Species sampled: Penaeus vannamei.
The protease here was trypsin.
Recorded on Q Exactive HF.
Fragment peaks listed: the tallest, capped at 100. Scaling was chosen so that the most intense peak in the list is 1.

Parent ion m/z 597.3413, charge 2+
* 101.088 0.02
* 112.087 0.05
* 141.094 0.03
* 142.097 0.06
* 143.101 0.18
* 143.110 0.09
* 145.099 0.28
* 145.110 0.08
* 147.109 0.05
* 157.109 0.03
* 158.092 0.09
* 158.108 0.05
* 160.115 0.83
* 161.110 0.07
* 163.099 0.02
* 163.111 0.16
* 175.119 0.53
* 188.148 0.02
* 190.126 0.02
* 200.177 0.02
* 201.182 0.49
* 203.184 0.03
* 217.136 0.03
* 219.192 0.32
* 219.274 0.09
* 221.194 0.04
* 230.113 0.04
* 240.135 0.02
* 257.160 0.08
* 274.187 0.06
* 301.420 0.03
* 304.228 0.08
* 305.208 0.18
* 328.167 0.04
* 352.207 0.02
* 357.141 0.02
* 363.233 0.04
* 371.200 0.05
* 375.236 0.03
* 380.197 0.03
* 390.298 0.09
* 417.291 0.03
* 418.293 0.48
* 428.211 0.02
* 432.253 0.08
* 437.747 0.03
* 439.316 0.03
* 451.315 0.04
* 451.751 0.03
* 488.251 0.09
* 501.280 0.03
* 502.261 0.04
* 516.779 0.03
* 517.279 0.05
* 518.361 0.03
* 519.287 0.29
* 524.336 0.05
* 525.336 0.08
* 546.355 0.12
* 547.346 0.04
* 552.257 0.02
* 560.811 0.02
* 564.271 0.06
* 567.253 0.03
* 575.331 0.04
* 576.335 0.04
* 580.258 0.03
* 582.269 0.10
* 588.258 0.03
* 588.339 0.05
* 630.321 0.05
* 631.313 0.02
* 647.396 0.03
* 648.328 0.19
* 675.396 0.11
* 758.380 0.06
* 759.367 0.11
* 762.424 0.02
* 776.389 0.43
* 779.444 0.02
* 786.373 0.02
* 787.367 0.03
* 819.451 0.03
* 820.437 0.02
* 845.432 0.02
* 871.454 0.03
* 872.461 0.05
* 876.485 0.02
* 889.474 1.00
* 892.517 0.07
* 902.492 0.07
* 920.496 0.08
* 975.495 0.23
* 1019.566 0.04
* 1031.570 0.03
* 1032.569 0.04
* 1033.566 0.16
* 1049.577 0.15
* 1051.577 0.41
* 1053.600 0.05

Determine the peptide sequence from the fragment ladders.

For precursor m/z 597.3413 and charge 2+: neutral mass 1192.668 Da.

The y series goes from the C-terminus, and its starting value is water plus a proton (19.018):
y1 175.119: +156.101 = R
y2 274.187: +99.068 = V
y3 375.236: +101.049 = T
y4 432.253: +57.017 = G
y5 519.287: +87.034 = S
y6 648.328: +129.041 = E
y7 776.389: +128.061 = Q
Intact peptide (MH+) less the final y ion: 417.29 = L/I with the terminal +304.21

The b-ion series, read from the N-terminus, with a start of 1.007 (one proton):
b1 418.293: +417.286 = L/I with the terminal +304.21
b2 546.355: +128.062 = Q
b3 675.396: +129.041 = E
b4 762.424: +87.028 = S
b5 819.451: +57.027 = G
b6 920.496: +101.045 = T
b7 1019.566: +99.070 = V
From the last b ion to the whole peptide (MH+ - H2O): 156.10 = R

Result: [iTRAQ8plex]-LQESGTVR, 1192.672 Da (calculated). Note that the steps do not separate L from I.

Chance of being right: 0.99
Annotation: 175.119: y1; 418.293: b1; 776.389: y7; 519.287: y5; 648.328: y6; 546.355: b2; 675.396: b3; 759.367: y7-NH3; 390.298: a1; 158.092: y1-NH3; 432.253: y4; 257.160: y2-NH3; 920.496: b6; 902.492: b6-H2O; 758.380: y7-H2O; 274.187: y2; 588.339: precursor-H2O++; 112.087: immonium R-NH3; 630.321: y6-H2O; 1019.566: b7; 502.261: y5-NH3; 819.451: b5; 647.396: a3; 375.236: y3; 157.109: y1-H2O; 501.280: y5-H2O; 518.361: a2; 762.424: b4